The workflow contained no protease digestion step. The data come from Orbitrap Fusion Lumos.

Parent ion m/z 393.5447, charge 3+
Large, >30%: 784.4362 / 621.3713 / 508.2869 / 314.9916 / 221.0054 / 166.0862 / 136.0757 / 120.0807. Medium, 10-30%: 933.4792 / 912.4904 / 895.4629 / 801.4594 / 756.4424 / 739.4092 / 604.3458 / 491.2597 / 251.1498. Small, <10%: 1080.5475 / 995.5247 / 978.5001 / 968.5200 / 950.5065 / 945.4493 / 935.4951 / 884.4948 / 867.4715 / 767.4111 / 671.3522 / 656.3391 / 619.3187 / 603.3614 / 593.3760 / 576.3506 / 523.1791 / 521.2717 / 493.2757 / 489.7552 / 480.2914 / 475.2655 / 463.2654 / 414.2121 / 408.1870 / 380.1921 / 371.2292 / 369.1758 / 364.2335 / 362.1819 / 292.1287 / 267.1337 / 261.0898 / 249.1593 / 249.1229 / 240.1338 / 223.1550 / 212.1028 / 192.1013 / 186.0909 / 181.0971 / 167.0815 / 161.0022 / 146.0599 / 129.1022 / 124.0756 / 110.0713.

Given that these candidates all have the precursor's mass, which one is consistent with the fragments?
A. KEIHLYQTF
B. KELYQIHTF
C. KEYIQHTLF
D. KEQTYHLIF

Final answer: A, KEIHLYQTF.

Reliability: firm, 99%
Peak identities: imm(H) at 110.0713, imm(F) at 120.0807, imm(Y) at 136.0757, y1+ at 166.0862, internal-IH-CO at 223.1550, b2-H2O+ at 240.1338, y2-H2O+ at 249.1229, internal-IH at 251.1498, y2+ at 267.1337, internal-YQ at 292.1287, internal-EIH-H2O at 362.1819, internal-IHL at 364.2335, b3+ at 371.2292, internal-EIH at 380.1921, internal-HLY at 414.2121, a4+ at 480.2914, b4-NH3+ at 491.2597, internal-EIHL at 493.2757, b4+ at 508.2869, a5+ at 593.3760, b5-H2O+ at 603.3614, b5-NH3+ at 604.3458, b5+ at 621.3713, a6+ at 756.4424, b6-NH3+ at 767.4111, b6+ at 784.4362, a7+ at 884.4948, b7-NH3+ at 895.4629, b7+ at 912.4904, b8-H2O+ at 995.5247